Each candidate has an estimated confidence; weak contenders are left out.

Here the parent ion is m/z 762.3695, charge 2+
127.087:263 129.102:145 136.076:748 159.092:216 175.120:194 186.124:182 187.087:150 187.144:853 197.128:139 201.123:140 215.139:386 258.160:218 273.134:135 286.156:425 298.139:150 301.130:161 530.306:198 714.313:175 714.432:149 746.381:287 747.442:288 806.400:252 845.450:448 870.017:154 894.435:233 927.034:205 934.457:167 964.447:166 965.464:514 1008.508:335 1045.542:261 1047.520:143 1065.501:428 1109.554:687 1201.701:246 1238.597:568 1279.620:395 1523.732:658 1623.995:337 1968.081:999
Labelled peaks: y1 +R at 175.120, y4 +NLQ at 530.306, y6 +TD at 746.381, y7 +V at 845.450, y8 +Y at 1008.508, y9 +T at 1109.554, y10 +E at 1238.597, b2 +VW at 286.156, a2 at 258.160, Y immonium at 136.076, W immonium at 159.092
Top hit: VWETYVTDNLQR (strong)
Molecular formula: C68H102N18O22; Calculated mass: 1522.7416 Da; Precursor error: -11.3 ppm; Matched intensity: 34%; From protein: Aminopeptidase (SMACR_00380, A0A8S8ZP02); Taxon: Sordaria macrospora; Stretches of unproven order: V1-W2, T7-D8, N9-Q11

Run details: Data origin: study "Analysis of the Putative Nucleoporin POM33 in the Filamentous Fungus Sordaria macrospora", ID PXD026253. The sample was obtained from Sordaria macrospora. Experimental condition: material: mycelium; medium: biomalt maize medium (BMM), liquid; time: 3 days growth; extract: anti-TagRFP-T pulldown, in-gel tryptic digest. Digestion of the proteins employed trypsin. For these measurements the instrument was Q Exactive HF. Charge deconvolution was applied to those fragments whose charge was readable.